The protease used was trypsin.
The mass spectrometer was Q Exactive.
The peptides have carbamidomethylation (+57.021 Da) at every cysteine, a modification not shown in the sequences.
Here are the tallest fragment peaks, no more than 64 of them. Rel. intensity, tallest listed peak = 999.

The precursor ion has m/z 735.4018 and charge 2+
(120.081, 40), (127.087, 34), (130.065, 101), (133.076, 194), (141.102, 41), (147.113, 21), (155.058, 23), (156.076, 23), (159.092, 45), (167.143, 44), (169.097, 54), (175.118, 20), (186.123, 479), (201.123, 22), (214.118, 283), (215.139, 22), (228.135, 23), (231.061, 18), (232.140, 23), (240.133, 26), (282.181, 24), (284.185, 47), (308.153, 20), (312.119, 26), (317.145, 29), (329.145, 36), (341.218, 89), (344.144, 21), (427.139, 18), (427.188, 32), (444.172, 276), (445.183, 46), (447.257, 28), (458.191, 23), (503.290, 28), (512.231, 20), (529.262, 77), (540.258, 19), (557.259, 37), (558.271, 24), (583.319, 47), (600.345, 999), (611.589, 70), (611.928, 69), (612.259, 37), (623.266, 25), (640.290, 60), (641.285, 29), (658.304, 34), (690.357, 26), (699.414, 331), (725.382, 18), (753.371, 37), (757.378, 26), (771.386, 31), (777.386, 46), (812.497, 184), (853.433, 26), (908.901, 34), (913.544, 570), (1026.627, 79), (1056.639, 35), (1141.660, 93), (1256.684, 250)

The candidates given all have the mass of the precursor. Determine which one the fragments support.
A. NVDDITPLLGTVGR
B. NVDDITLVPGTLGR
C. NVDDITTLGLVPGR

B, which is NVDDITLVPGTLGR. The matched b and y ions number 12 for A, 16 for B and 12 for C.

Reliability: confident, 99%
Fragment annotation: 175.118 -> y1; 186.123 -> a2; 214.118 -> b2; 215.139 -> internal IT; 231.061 -> internal DD; 232.140 -> y2; 312.119 -> b3-NH3; 329.145 -> b3; 344.144 -> internal DDI; 444.172 -> b4; 503.290 -> y5; 529.262 -> a5; 557.259 -> b5; 583.319 -> y6-NH3; 600.345 -> y6; 640.290 -> b6-H2O; 658.304 -> b6; 699.414 -> y7; 753.371 -> b7-H2O; 771.386 -> b7; 812.497 -> y8; 853.433 -> b8-NH3; 913.544 -> y9; 1026.627 -> y10; 1141.660 -> y11; 1256.684 -> y12